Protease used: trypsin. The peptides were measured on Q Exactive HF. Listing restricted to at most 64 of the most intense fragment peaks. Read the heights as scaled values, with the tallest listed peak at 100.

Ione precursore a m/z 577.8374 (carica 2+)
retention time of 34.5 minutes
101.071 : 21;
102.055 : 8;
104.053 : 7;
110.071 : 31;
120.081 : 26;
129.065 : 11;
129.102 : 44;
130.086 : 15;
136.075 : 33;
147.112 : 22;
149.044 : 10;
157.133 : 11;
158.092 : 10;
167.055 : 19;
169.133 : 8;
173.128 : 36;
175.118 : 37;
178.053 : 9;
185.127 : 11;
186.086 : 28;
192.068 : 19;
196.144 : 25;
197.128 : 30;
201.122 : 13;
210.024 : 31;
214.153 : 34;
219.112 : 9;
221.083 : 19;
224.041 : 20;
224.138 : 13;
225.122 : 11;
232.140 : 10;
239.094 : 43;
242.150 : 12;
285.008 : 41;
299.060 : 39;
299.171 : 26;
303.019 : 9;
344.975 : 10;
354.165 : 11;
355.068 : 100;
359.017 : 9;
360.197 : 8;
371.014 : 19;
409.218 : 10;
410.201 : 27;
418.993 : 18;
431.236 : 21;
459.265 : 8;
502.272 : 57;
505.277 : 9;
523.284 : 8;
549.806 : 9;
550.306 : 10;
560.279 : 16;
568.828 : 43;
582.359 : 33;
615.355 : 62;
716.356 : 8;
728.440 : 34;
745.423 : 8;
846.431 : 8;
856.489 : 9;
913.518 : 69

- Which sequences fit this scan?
  QLGQLLAAQGR (0.99)

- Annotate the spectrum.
  913.518 (y9); 615.355 (y6); 502.272 (y5); 568.828 (precursor-H2O²⁺); 175.118 (y1); 214.153 (a2); 728.440 (y7); 410.201 (b4-NH3); 299.171 (b3); 431.236 (y4); 101.071 (a1); 224.138 (b2-H2O); 242.150 (b2); 225.122 (b2-NH3); 409.218 (b4-H2O); 232.140 (y2); 158.092 (y1-NH3); 856.489 (y8); 360.197 (y3); 523.284 (b5-NH3)

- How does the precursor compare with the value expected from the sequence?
  Since the calculated m/z is 577.8357, the error works out to +3.0 ppm.